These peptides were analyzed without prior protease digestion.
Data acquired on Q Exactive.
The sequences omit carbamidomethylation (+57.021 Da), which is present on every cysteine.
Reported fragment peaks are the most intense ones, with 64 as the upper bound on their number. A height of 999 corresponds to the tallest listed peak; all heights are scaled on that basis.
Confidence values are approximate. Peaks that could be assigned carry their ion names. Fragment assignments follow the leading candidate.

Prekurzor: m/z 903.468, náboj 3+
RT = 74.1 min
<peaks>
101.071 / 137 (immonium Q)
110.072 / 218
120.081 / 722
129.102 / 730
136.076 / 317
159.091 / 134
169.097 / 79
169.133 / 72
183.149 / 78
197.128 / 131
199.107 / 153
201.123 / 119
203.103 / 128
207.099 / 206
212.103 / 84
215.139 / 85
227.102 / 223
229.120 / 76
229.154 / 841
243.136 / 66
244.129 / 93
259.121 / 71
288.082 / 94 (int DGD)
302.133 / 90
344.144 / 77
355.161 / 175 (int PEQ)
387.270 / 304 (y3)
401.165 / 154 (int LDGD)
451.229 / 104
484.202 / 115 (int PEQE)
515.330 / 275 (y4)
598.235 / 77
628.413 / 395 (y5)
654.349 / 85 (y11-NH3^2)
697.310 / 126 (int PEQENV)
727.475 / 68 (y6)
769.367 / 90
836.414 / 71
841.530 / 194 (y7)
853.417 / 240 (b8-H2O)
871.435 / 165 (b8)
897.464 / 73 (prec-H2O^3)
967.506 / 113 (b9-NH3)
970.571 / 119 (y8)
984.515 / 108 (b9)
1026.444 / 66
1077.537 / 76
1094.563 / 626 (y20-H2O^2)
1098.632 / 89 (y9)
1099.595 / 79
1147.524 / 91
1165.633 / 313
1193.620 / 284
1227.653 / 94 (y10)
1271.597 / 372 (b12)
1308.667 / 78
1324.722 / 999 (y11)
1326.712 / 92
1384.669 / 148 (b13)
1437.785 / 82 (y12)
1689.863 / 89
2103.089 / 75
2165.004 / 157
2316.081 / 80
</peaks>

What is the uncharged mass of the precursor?
The m/z less the proton mass (1.00728), all multiplied by 3, is 2707.382 Da.

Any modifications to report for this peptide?
Yes, list acetylation on the N-terminus.

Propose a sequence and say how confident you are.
{"[+42.0106]-SMNKGPTLLDGDLPEQENVLQRVL": "firm, 99%"}

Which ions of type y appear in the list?
y3, y4, y5, y6, y7, y8, y9, y10, y11 and y12.

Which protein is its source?
Perilipin-1 (Plin1, Q8CGN5), residues 2 to 25.

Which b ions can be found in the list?
b8, b9, b12 and b13.